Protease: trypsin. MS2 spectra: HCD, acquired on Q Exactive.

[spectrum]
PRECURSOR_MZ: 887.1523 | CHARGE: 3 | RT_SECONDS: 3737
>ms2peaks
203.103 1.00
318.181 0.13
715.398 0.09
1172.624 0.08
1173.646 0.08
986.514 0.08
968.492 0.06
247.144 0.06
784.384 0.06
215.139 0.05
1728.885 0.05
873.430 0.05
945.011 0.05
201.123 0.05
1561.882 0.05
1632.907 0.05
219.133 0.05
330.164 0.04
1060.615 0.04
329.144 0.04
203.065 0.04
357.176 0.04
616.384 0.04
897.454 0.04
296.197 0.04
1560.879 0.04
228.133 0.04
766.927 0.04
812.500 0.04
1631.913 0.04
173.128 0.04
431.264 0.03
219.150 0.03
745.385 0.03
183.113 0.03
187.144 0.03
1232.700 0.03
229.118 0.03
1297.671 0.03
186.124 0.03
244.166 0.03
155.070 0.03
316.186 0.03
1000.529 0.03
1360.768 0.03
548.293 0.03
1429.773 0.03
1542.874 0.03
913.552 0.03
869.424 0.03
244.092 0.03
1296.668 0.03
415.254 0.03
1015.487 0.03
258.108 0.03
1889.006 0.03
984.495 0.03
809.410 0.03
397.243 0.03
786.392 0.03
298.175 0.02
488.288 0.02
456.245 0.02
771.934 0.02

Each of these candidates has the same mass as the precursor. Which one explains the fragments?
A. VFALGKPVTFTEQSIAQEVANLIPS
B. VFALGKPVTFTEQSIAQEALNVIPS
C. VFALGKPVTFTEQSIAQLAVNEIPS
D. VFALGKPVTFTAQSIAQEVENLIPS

(D)
Matched fragment ions of the b and y series: 11 for A, 12 for B, 11 for C and 17 for D.

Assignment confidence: 99%
Peak identities: internal VT-CO (173.128), internal VT-H2O (183.113), internal GK (186.124), internal VT (201.123), y2+ (203.103), a2+ (219.150), internal NL (228.133), internal EV (229.118), internal EN (244.092), b2+ (247.144), internal QE (258.108), y3-H2O+ (298.175), y3+ (316.186), b3+ (318.181), internal AQE (329.144), internal QEV (357.176), b4+ (431.264), internal VENL (456.245), b5+ (488.288), b6+ (616.384), b14-H2O++ (715.398), b15-H2O++ (771.934), b8+ (812.500), b9+ (913.552), b18++ (945.011), b10+ (1060.615), b22++ (1172.624), b12+ (1232.700), b13+ (1360.768), b14-H2O+ (1429.773), b15-H2O+ (1542.874), b15+ (1560.879), b15+ iso1 (1561.882), b16+ (1631.913), b16+ iso1 (1632.907), y16-H2O+ (1728.885), b18+ (1889.006)